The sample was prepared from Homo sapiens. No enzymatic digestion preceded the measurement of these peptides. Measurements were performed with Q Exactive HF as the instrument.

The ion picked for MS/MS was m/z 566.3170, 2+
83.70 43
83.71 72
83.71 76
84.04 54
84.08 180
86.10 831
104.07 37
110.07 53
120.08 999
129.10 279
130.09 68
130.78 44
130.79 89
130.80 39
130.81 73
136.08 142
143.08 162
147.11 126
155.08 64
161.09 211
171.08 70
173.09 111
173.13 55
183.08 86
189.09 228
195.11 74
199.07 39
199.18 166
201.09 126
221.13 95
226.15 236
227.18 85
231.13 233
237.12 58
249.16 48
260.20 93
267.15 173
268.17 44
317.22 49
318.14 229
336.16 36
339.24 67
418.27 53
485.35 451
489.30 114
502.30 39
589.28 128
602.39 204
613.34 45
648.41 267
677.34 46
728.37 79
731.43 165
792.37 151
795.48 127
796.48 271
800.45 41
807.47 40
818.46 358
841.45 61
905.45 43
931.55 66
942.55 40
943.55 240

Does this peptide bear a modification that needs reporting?
No modification to report.

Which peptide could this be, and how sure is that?
EALSELATAVK
Match confidence: 99%

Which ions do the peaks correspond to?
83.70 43 unassigned
83.71 72 unassigned
83.71 76 unassigned
84.04 54 Imm-E-H2O
84.08 180 Imm-K-NH3
86.10 831 Imm-L/I
104.07 37 unassigned
110.07 53 unassigned
120.08 999 unassigned
129.10 279 y1-H2O+
130.09 68 y1-NH3+
130.78 44 unassigned
130.79 89 unassigned
130.80 39 unassigned
130.81 73 unassigned
136.08 142 unassigned
143.08 162 unassigned
147.11 126 y1+
155.08 64 unassigned
161.09 211 unassigned
171.08 70 unassigned
173.09 111 a2+
173.13 55 unassigned
183.08 86 b2-H2O+
189.09 228 unassigned
195.11 74 unassigned
199.07 39 unassigned
199.18 166 unassigned
201.09 126 b2+
221.13 95 unassigned
226.15 236 unassigned
227.18 85 unassigned
231.13 233 unassigned
237.12 58 unassigned
249.16 48 unassigned
260.20 93 unassigned
267.15 173 unassigned
268.17 44 unassigned
317.22 49 y3+
318.14 229 unassigned
336.16 36 unassigned
339.24 67 unassigned
418.27 53 y4+
485.35 451 unassigned
489.30 114 y5+
502.30 39 unassigned
589.28 128 unassigned
602.39 204 y6+
613.34 45 unassigned
648.41 267 unassigned
677.34 46 unassigned
728.37 79 unassigned
731.43 165 y7+
792.37 151 unassigned
795.48 127 unassigned
796.48 271 unassigned
800.45 41 y8-H2O+
807.47 40 unassigned
818.46 358 y8+
841.45 61 unassigned
905.45 43 unassigned
931.55 66 y9+
942.55 40 unassigned
943.55 240 unassigned

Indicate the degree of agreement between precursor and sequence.
Referenced to the computed m/z of 566.3164, the error is +1.0 ppm.